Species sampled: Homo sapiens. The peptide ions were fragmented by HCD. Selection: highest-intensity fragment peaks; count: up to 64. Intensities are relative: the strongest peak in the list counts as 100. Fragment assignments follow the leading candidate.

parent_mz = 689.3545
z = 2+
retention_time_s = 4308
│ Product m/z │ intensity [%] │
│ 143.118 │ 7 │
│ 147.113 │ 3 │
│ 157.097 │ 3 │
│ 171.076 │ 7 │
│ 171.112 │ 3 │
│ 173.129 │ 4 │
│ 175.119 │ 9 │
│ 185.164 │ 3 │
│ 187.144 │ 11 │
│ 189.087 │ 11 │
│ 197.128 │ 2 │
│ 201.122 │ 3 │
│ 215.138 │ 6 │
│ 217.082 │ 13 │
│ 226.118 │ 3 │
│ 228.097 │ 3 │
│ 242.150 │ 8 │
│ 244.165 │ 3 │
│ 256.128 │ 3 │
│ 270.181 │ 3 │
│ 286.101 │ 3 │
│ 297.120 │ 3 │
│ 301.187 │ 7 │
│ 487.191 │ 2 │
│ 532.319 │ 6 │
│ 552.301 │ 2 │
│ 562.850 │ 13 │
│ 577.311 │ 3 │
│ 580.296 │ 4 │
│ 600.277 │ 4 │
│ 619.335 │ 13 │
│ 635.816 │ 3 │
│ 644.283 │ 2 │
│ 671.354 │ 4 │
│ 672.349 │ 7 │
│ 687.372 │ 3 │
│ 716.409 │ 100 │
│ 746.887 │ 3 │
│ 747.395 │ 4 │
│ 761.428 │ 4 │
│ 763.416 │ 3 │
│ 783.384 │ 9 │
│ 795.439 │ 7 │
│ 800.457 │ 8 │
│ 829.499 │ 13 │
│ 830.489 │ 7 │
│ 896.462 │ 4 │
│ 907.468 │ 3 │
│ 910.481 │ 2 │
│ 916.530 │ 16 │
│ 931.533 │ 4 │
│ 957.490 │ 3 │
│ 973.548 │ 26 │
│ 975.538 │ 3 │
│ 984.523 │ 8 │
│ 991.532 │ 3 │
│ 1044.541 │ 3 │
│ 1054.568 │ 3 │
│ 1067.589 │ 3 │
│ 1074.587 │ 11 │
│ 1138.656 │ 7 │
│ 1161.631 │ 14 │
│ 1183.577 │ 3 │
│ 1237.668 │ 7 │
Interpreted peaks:
- 175.119: y1
- 532.319: y4
- 716.409: y6
- 829.499: y7
- 916.530: y8
- 973.548: y9
- 1074.587: y10
- 1161.631: y11
- 217.082: b2
- 286.101: b3-H2O
- 644.283: b7-H2O
- 189.087: a2
- 173.129: internal SL-CO
- 201.122: internal SL
Best candidate: SESTGSLPSPFLR
Est. probability: 0.99
Alternative assignments: none close
Modifications: none
Formula: C60H96N16O21
Precursor error: +0.6 ppm
Bonds covered: 8 of 12
Protein: Proteasome assembly chaperone 1 (PSMG1, O95456)
Protein's organism: Homo sapiens
Order not shown by the fragments: S1-E2, P8-S9, P10-L12